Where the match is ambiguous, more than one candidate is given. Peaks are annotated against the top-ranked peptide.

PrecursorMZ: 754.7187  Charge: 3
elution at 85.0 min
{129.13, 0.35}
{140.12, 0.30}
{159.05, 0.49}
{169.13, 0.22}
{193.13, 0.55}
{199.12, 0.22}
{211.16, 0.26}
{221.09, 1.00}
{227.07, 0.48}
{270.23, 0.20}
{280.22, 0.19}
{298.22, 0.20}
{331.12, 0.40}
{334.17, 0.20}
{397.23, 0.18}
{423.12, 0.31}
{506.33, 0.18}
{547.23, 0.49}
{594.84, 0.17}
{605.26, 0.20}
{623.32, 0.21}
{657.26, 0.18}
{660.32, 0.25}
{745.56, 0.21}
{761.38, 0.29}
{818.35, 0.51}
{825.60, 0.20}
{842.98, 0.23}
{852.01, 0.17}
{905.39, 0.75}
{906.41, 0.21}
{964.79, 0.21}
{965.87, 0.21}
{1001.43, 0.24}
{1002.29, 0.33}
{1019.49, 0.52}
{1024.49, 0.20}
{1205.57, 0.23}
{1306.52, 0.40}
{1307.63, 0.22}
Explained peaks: 331.12 y_3 | 547.23 y_5 | 660.32 y_6 | 761.38 y_7 | 818.35 y_8 | 905.39 y_9 | 1019.49 y_10 | 1205.57 y_11 | 1306.52 y_12 | 852.01 y_16++ | 964.79 y_18++ | 221.09 b_2 | 334.17 b_3 | 657.26 b_6 | 1001.43 y_10-H2O | 842.98 y_16-H2O++ | 193.13 a_2 | 159.05 immonium W | 906.41 y_9 13C | 1307.63 y_12 13C
First choice: GYLPEPVTVTWNSGTLTN[Deamidated]GVR (confidence 0.90)
Molecular formula: C101H156N26O33; Calculated mass: 2261.1328 Da; Precursor error: +0.6 ppm; Bonds covered: 13 of 20

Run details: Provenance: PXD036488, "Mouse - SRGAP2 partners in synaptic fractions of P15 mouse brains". The sample analysed here came from Mus musculus. Recorded for this sample: strain: Swiss; material: brain synaptic membrane fraction; time: postnatal day 15; extract: co-immunoprecipitation, on-bead tryptic digest. The proteins were cleaved with trypsin. Spectra were acquired by HCD fragmentation; the instrument was Orbitrap Fusion. Fragments were measured at unit resolution, so match them within 0.5 m/z.